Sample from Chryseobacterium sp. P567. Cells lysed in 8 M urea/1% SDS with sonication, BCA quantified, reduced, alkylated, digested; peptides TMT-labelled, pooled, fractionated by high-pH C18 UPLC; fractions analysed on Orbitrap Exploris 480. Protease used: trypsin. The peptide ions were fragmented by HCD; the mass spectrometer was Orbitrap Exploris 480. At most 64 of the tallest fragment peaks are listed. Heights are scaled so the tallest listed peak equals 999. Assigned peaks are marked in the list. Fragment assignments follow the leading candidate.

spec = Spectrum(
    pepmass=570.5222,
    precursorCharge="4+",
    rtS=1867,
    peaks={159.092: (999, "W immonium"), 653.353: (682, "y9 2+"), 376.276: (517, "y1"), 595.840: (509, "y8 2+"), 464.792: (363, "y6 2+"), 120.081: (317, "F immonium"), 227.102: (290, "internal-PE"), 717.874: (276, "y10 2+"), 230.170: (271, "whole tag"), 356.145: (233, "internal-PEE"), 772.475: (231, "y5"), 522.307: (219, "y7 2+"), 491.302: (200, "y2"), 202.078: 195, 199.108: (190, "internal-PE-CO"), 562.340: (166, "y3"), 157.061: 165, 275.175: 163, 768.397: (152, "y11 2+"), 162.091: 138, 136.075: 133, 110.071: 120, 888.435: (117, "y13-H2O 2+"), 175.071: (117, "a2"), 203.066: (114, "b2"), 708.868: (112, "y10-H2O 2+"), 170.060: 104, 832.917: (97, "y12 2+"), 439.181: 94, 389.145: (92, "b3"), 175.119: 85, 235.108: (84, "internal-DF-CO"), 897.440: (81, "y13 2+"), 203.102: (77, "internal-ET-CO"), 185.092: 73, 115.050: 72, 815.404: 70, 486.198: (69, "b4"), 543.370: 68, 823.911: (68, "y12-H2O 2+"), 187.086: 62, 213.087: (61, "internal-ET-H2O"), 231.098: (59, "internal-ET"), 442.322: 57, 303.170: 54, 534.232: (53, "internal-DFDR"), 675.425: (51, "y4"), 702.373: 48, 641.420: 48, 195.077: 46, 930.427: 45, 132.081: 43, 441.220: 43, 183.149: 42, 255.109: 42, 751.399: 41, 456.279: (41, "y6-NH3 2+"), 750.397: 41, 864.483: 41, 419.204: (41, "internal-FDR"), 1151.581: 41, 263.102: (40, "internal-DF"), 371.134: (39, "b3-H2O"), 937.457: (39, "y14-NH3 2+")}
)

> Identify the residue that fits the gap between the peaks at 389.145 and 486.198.
The spacing of 97.053 matches proline (P), whose residue mass is 97.053.

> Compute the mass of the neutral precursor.
M = (m/z − 1.00728) × 4 = 2278.060 Da.

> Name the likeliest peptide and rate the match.
SDWPEETEDFDRPLADK[TMT6plex]
ID confidence: 99%

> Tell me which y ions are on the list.
y1, y2, y3, y4, y5, y6, y7, y8, y9, y10, y11, y12 and y13.

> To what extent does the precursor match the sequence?
Since the calculated m/z is 570.5221, the error works out to +0.2 ppm.

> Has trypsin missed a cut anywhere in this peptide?
Zero missed sites.

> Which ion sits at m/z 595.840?
Ion: y8 2+. m/z: 595.840. Corresponds to the last 8 residues (FDRPLADK), charge 2+.